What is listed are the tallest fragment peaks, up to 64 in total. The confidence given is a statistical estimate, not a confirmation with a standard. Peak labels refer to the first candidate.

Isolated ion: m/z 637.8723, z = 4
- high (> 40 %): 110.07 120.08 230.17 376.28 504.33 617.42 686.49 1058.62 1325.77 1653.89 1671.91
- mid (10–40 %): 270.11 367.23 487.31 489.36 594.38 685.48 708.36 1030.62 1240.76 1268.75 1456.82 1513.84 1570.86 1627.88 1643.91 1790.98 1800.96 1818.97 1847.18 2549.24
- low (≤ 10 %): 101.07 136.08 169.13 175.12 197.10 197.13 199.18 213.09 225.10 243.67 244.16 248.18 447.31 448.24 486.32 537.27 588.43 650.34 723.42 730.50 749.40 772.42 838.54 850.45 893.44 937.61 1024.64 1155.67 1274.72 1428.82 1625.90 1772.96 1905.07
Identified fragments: 376.28 (y1+ +K(tmt)), 504.33 (y2+ +Q), 617.42 (y3+ +I), 730.50 (y4+ +I), 367.23 (b1+ +(tmt)-H), 1058.62 (b5+), 1155.67 (b6+ +P), 1268.75 (b7+ +I), 1325.77 (b8+ +G), 1456.82 (b9+ +M), 1513.84 (b10+ +G), 1570.86 (b11+ +G), 1671.91 (b12+ +T), 1818.97 (b13+ +F), 486.32 (y2-H2O+), 487.31 (y2-NH3+), 244.16 (y2-NH3++), 1653.89 (b12-H2O+), 1800.96 (b13-H2O+), 1030.62 (a5+), 1240.76 (a7+), 1428.82 (a9+), 1643.91 (a12+), 1790.98 (a13+), 101.07 (Imm-Q), 110.07 (Imm-H), 120.08 (Imm-F), 136.08 (Imm-Y), 230.17 (intact tag)
Rank 1: (tmt)-HYGNK(tmt)PIGMGGTFIIQK(tmt) 99%
Modified residues: a TMT 6/10/11-plex tag on the N-terminus, a TMT 6/10/11-plex tag on K5 and a TMT 6/10/11-plex tag on K17
Calculated mass: 2547.4604 Da
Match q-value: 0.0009
Source protein: Ester hydrolase C11orf54 (C11orf54, Q9H0W9)
Position in protein: 195-211
Species: Homo sapiens
Neutral mass: 2547.460 Da
Stretches of unproven order: Y2-K5

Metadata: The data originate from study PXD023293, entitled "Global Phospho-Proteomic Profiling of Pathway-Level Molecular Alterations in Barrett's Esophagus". Sample organism: Homo sapiens. Sample conditions: material: esophageal biopsy; multiplexed: Barrett's esophagus, paired adjacent normal and non-Barrett's control biopsies. Enzyme used for proteolysis: trypsin. Source instrument: Q Exactive HF-X. Processing: isotope clusters collapsed and converted to charge 1; other peaks left as measured.